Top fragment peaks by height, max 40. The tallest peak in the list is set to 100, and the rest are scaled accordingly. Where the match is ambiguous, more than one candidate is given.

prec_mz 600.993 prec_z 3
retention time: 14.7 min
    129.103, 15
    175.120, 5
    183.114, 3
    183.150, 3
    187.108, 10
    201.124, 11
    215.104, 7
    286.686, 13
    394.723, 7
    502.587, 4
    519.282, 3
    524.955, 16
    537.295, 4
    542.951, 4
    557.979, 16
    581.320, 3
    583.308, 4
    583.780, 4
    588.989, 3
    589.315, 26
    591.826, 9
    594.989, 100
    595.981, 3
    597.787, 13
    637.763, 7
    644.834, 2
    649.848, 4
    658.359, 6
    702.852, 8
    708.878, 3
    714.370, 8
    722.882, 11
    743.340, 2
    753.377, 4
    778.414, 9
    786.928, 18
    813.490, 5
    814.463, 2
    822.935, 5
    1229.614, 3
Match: EVKELERESEGLRAR, confident, 99%
Modifications: none
Theoretical neutral mass: 1799.9490 Da
Explained intensity: 61%
Bond coverage: 9 of 14
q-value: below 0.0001
Protein match: Alanine--tRNA ligase (alaS, A0A1M6ID53)
Location: 738-752
Observed mass: 1799.957 Da
Order not shown by the fragments: L5-E6, R7-E8, S9-E10, G11-R13
Fragment annotation: 175.12 -> y1 | 201.12 -> a2 | 286.69 -> y5^2+ | 394.72 -> y7^2+ | 524.96 -> y13^3+ | 537.30 -> y9^2+ | 557.98 -> y14^3+ | 594.99 -> prec-H2O^3+ | 649.85 -> y11-NH3^2+ | 658.36 -> y11^2+ | 714.37 -> y12-NH3^2+ | 722.88 -> y12^2+ | 778.41 -> b13^2+ | 786.93 -> y13^2+ | 1229.61 -> b10

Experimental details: The specimen is from Desulfofundulus sp. TPOSR. Sample conditions: strain: TPOSR (DSM 110707); genome: GCF_011393055.1; material: cells; treatment: lactate (20 mM) as electron donor; time: mid-exponential phase. The digesting enzyme was trypsin. Instrument: Orbitrap Exploris 480 (fragmentation by HCD).